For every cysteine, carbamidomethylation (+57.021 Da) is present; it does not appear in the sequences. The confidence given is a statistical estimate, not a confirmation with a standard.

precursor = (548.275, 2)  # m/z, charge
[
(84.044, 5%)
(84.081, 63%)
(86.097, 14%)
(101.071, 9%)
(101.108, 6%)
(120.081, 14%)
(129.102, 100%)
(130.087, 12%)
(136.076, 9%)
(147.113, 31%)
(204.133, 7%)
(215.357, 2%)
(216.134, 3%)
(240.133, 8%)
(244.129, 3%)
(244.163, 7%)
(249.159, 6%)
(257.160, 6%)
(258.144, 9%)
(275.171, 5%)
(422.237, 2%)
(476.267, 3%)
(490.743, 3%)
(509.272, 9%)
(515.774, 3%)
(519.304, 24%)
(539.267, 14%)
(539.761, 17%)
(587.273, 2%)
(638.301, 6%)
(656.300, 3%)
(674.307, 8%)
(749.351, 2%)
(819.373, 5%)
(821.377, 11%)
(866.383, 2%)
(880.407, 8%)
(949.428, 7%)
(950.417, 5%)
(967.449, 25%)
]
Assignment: KSNQESFQK, very high
Mods: none; Chemical formula: C46H74N14O17; Bonds covered: 6 of 8; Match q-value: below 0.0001; Taxon: Nasonia vitripennis; Observed mass: 1094.535 Da; Order not fixed by the main ion series: N3-E5
Annotation:
84.044  Imm-E-H2O
84.081  Imm-K-NH3
101.071  Imm-Q
101.108  a1
120.081  Imm-F
129.102  y1-H2O
130.087  y1-NH3
147.113  y1
216.134  b2
257.160  y2-H2O
258.144  y2-NH3
275.171  y2
422.237  y3
509.272  y4
539.267  parent-H2O 2+
539.761  parent-NH3 2+
587.273  b5
656.300  b6-H2O
674.307  b6
749.351  y6-NH3
821.377  b7
880.407  y7
949.428  b8
950.417  y8-NH3
967.449  y8

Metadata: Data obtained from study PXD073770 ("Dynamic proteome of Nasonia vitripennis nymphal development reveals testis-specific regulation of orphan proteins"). The sample was prepared from Nasonia vitripennis. Proteolysis: trypsin. The mass spectrometer was Q Exactive HF.